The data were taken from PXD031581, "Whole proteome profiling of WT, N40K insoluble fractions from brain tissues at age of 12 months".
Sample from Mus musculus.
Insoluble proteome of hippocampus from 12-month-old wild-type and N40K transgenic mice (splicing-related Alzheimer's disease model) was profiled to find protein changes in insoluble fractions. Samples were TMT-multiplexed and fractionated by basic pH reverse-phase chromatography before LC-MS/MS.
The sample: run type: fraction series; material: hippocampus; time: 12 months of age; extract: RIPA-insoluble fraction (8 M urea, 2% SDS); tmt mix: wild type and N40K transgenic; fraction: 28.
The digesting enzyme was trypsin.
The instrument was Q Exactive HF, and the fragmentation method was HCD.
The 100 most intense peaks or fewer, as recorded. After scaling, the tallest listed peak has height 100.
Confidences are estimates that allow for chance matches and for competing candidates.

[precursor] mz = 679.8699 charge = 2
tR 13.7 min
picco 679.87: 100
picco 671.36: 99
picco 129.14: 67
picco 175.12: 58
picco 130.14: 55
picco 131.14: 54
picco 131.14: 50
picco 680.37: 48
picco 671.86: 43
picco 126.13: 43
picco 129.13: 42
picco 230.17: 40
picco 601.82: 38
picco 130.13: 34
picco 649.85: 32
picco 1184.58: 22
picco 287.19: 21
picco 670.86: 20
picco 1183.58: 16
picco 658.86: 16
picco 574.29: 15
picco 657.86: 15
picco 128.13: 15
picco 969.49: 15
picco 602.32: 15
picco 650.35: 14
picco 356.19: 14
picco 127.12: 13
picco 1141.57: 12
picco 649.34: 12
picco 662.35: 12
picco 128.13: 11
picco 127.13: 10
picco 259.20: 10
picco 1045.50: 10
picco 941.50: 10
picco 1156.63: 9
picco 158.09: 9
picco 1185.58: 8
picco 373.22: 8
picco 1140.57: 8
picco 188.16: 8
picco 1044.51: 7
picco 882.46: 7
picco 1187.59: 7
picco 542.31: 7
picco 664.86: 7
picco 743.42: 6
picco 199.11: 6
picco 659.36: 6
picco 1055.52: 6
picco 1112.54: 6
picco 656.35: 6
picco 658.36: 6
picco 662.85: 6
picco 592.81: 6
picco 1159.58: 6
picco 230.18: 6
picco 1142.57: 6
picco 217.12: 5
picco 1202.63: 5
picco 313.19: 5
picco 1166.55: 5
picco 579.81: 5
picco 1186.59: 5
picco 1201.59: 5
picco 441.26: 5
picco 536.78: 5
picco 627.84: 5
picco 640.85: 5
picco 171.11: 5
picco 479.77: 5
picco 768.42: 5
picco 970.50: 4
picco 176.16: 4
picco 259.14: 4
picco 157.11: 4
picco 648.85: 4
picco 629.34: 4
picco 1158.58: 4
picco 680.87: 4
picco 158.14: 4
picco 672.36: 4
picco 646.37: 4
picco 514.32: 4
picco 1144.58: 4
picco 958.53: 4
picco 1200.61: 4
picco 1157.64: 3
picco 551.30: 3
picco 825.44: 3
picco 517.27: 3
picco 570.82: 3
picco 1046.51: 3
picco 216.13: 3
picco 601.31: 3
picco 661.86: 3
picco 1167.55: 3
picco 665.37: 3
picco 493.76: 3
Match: [TMT6plex]-GPGTSRGGSPTR [0.99]
Formula: C52[13C]4H96N19[15N]O19; Calculated monoisotopic mass: 1357.7265 Da; Mass error: -0.9 ppm; Explained intensity: 69%; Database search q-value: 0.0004; From protein: Myelin-associated oligodendrocyte basic protein (Mobp, Q9D2P8); Residues: 154-165; Order taken from the database: P2-G3, G8-S9, P10-T11
Ions assigned:
ion	m/z
y1+	175.12
y3+	373.22
y5+	517.27
y6+	574.29
y11++	536.78
b1+	287.19
b3+	441.26
b4+	542.31
b5+	629.34
b9++	493.76
b11++	592.81
y1-H2O+	157.11
y1-NH3+	158.09
y2-NH3+	259.14
y3-NH3+	356.19
y11-NH3+	1055.52
b6-NH3+	768.42
b7-NH3+	825.44
b8-NH3+	882.46
b9-NH3+	969.49
a1+	259.20
a4+	514.32
prec-H2O++	670.86
prec-NH3++	671.36
prec++	679.87
internal PT-CO	171.11
internal PT	199.11
tag ion	230.17
tag reporter	126.13
tag reporter	127.12
tag reporter	127.13
tag reporter	128.13
tag reporter	128.13
tag reporter	129.13
tag reporter	129.14
tag reporter	130.13
tag reporter	130.14
tag reporter	131.14
tag reporter	131.14
prec-NH3++ M+1	671.86
prec-NH3++ M+2	672.36
prec++ M+1	680.37
prec++ M+2	680.87
b9-NH3+ M+1	970.50